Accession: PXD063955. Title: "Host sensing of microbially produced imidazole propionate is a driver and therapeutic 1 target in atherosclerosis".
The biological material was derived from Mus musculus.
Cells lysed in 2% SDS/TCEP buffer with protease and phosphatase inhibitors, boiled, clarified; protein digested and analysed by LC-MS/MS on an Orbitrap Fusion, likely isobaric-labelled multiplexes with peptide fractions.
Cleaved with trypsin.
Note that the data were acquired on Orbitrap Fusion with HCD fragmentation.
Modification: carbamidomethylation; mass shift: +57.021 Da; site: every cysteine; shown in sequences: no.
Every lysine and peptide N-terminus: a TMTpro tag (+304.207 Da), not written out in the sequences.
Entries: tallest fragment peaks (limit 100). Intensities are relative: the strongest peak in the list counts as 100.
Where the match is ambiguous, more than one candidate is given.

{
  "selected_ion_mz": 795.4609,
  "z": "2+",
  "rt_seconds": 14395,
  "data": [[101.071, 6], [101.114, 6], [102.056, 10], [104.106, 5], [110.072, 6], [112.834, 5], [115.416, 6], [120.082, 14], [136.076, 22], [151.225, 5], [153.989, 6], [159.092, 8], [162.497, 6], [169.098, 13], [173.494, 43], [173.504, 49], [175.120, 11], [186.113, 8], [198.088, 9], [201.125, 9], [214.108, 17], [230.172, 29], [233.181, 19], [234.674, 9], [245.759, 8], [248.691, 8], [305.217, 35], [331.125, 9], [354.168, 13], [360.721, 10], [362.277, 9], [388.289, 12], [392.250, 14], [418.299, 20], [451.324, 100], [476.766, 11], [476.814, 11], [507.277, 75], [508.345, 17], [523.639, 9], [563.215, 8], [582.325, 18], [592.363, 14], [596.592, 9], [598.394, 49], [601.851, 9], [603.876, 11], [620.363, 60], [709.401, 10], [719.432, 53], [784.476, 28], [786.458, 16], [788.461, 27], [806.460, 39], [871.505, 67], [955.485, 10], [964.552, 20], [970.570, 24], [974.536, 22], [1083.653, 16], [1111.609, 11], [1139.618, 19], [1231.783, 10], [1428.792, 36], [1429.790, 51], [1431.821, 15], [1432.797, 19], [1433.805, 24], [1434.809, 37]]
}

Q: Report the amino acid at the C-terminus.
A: K, that is, lysine.

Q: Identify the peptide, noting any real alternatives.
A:
* SDLVSWFK - almost certain

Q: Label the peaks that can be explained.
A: Imm-F at 120.082 | Imm-W at 159.092 | intact tag at 305.217 | b1 at 392.250 | y1 at 451.324 | b2 at 507.277 | a3 at 592.363 | y2 at 598.394 | b3 at 620.363 | b4 at 719.432 | y3 at 784.476 | p-H2O++ at 786.458 | b5-H2O at 788.461 | b5 at 806.460 | y4 at 871.505 | y5 at 970.570 | b6-H2O at 974.536 | y6 at 1083.653 | b7 at 1139.618

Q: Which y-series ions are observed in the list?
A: y1, y2, y3, y4, y5 and y6.

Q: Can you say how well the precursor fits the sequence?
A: Compared with the calculated m/z (795.4628), the error amounts to -2.4 ppm.